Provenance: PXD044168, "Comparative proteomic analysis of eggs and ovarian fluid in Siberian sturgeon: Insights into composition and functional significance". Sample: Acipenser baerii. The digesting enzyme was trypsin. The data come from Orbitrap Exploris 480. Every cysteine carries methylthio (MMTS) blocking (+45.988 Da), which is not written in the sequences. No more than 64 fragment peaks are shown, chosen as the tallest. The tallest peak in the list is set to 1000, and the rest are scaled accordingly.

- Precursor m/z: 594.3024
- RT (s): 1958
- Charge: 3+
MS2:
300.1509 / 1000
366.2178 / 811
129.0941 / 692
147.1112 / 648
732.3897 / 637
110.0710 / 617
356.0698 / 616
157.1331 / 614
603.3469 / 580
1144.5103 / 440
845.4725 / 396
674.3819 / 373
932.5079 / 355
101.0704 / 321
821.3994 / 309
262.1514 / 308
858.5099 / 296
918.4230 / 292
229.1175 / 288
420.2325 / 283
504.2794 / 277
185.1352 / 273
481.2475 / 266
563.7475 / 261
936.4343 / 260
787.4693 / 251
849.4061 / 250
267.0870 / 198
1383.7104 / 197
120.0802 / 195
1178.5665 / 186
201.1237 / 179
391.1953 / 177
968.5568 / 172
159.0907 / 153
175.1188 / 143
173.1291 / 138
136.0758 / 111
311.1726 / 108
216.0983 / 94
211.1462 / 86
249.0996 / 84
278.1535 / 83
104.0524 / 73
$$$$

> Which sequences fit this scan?
AIEHFNHSLEVIESR
Posterior probability: 99%
Lower-ranked matches: none

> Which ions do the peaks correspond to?
110.0710 -> immonium H | 120.0802 -> immonium F | 157.1331 -> a2 | 175.1188 -> y1 | 262.1514 -> y2 | 391.1953 -> y3 | 504.2794 -> y4 | 603.3469 -> y5 | 732.3897 -> y6 | 845.4725 -> y7 | 849.4061 -> b7 | 918.4230 -> b8-H2O | 932.5079 -> y8 | 936.4343 -> b8 | 1178.5665 -> b10

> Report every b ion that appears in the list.
b7, b8 and b10.

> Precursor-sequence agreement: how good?
A theoretical m/z of 594.3041 puts the error at -2.8 ppm.